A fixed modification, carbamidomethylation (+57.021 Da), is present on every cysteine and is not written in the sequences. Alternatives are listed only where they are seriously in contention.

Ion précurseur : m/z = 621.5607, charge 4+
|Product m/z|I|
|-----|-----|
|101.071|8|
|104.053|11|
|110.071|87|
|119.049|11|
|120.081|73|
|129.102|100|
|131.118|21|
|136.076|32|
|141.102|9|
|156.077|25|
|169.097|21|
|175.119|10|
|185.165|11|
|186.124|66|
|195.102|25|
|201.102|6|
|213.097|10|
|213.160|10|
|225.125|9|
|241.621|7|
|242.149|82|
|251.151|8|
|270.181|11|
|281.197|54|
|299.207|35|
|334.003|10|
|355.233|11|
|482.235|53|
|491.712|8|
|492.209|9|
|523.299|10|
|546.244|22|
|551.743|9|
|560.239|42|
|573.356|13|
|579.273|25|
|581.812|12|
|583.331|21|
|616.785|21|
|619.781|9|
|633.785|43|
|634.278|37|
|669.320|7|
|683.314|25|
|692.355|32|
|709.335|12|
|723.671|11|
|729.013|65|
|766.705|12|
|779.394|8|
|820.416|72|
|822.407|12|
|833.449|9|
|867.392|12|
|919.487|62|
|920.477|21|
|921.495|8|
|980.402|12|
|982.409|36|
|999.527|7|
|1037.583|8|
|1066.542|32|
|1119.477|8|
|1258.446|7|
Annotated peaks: y1 (175.119) | y4 (579.273) | y5 (692.355) | y6 (820.416) | y7 (919.487) | y8 (1066.542) | y18(3+) (729.013) | y19(3+) (766.705) | b2 (186.124) | b3 (299.207) | b13(2+) (709.335) | b2-NH3 (169.097) | b3-H2O (281.197) | b3-H2O(2+) (141.102) | int(QI) (242.149) | immonium Q (101.071) | immonium M (104.053) | immonium H (110.071) | immonium F (120.081)
Leading candidate: GKLPGQERPSDDHFVQIMCIR
Chance of being right: 90%
Alternatives: none
Elemental formula: C106H171N33O32S2
Explained intensity: 49%
From protein: Protein PAT1 homolog 1 (PATL1, Q86TB9)
Protein positions: 571-591
Measured neutral mass: 2482.214 Da

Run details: Sampled organism(s): Homo sapiens. Sample details: material: cultured cells; method: SILAC triplex (light, medium, heavy), Q Exactive HCD DDA; mixed cell types: embryonic stem cells, embryonic stem cell-derived MSC, bone marrow-derived MSC; extract: nuclear protein fraction; fraction: 9. Proteins were cut into peptides with trypsin. The data were collected using HCD fragmentation.